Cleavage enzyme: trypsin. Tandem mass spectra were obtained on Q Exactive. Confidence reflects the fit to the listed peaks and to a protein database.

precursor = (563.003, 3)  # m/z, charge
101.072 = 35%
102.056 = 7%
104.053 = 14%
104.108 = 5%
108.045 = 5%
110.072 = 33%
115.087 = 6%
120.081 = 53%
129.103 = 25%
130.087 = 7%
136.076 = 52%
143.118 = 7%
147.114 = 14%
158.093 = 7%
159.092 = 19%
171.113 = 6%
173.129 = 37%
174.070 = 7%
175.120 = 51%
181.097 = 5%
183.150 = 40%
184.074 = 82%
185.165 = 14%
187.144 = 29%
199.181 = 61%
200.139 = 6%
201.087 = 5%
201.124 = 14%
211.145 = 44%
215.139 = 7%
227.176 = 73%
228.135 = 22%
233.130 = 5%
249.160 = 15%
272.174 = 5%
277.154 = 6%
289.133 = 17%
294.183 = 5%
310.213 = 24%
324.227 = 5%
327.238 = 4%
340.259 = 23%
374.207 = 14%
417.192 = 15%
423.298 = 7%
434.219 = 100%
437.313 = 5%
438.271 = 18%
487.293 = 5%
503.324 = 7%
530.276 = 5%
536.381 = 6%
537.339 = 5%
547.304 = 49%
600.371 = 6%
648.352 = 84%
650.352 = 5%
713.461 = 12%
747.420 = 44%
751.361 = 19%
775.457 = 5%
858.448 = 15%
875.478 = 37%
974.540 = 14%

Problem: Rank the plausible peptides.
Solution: {"LLIYPLVQVTLGAMR": "99%"}

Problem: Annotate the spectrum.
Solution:
ion	m/z
y1	175.120
y4	434.219
y5	547.304
y6	648.352
y7	747.420
y8	875.478
y9	974.540
b2	227.176
b3	340.259
b4	503.324
b5	600.371
b6	713.461
y1-NH3	158.093
y2-NH3	289.133
y4-NH3	417.192
y5-NH3	530.276
y8-NH3	858.448
a2	199.181
int. LG-CO	143.118
int. LG	171.113
int. VT-CO	173.129
int. PL-CO	183.150
int. TL-CO	187.144
int. VQ-CO	200.139
int. VT	201.124
int. PL	211.145
int. TL	215.139
int. VQ	228.135
int. IY-CO	249.160
int. IY	277.154
int. PLV	310.213
int. IYP	374.207
int. PLVQ	438.271
int. LIYP	487.293
int. PLVQV	537.339
immonium Q	101.072
immonium M	104.053
immonium Y	136.076

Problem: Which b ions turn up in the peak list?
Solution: b2, b3, b4, b5 and b6.

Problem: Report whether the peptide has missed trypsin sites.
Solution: Missed cleavages: none.

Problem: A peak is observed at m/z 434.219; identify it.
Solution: m/z 434.219 represents y4, namely the last 4 residues (GAMR), charge 1+.

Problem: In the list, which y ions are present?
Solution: y1, y4, y5, y6, y7, y8 and y9.